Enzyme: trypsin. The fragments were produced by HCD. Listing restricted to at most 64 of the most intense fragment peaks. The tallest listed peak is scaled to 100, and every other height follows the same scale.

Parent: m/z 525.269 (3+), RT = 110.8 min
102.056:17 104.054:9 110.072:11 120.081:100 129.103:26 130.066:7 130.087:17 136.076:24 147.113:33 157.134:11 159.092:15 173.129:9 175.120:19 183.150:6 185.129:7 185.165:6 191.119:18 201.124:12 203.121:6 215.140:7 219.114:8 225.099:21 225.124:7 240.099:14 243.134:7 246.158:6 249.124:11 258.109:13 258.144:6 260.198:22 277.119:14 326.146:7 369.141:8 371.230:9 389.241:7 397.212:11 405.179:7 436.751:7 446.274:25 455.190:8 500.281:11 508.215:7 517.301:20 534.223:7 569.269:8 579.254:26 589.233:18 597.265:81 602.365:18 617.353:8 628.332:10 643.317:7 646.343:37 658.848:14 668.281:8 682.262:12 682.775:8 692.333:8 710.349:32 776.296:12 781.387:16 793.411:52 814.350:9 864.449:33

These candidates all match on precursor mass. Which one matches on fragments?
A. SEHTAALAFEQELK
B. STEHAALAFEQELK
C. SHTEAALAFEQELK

SHTEAALAFEQELK, labeled C. Matched b and y ions by option: 12 for A, 12 for B and 14 for C.

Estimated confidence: firm, 99%
Annotation: 102.056 imm(E), 110.072 imm(H), 120.081 imm(F), 129.103 y1-H2O, 130.087 y1-NH3, 147.113 y1, 157.134 int. AL-CO, 185.129 int. AL, 191.119 int. AF-CO, 215.140 int. EL-CO, 219.114 int. AF, 225.099 b2, 225.124 int. EL-H2O, 240.099 int. EQ-H2O, 243.134 int. EL, 249.124 int. FE-CO, 258.109 int. EQ, 260.198 y2, 277.119 int. FE, 326.146 b3, 371.230 y3-H2O, 389.241 y3, 397.212 y6++, 405.179 int. FEQ, 455.190 b4, 508.215 b5-H2O, 517.301 y4, 534.223 int. FEQE, 569.269 a6, 579.254 b6-H2O, 597.265 b6, 628.332 y5-H2O, 646.343 y5, 692.333 b7-H2O, 710.349 b7, 781.387 b8, 793.411 y6, 864.449 y7